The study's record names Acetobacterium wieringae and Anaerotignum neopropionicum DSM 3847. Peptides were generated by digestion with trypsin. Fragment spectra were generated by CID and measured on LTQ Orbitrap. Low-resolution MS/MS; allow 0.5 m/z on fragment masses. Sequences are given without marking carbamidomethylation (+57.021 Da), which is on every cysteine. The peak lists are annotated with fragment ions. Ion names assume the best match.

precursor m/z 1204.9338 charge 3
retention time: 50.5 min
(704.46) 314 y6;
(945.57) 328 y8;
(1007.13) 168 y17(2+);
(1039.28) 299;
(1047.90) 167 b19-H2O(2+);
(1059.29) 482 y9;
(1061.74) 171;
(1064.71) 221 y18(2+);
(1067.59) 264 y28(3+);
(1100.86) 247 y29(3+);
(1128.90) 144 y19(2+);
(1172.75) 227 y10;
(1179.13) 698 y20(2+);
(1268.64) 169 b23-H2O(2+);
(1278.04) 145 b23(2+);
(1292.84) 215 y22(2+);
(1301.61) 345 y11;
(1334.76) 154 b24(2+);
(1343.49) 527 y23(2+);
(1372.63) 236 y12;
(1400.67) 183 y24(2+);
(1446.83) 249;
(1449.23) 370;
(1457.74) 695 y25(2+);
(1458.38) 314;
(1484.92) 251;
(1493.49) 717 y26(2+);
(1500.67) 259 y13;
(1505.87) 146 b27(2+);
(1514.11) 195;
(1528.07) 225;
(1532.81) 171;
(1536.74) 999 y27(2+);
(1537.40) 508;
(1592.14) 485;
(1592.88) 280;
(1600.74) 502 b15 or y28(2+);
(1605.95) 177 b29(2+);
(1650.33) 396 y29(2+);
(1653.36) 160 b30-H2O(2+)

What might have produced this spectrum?
1. ELAVQSANDTNITQDRNEIQAEINQLTAEIDR	very high, 99%

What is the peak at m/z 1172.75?
Peak at m/z 1172.75, assigned y10: the last 10 residues (INQLTAEIDR), charge 1+.

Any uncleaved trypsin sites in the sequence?
Uncut after R16; total 1.

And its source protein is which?
Flagellin (FXB42_08730, A0A5D0WNR5, Acetobacterium wieringae), residues 92 to 123 (other genes whose proteins hold it: 1).

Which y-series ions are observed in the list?
y6, y8, y9, y10, y11, y12, y13, y17, y18, y19, y20, y22, y23, y24, y25, y26, y27, y28 and y29.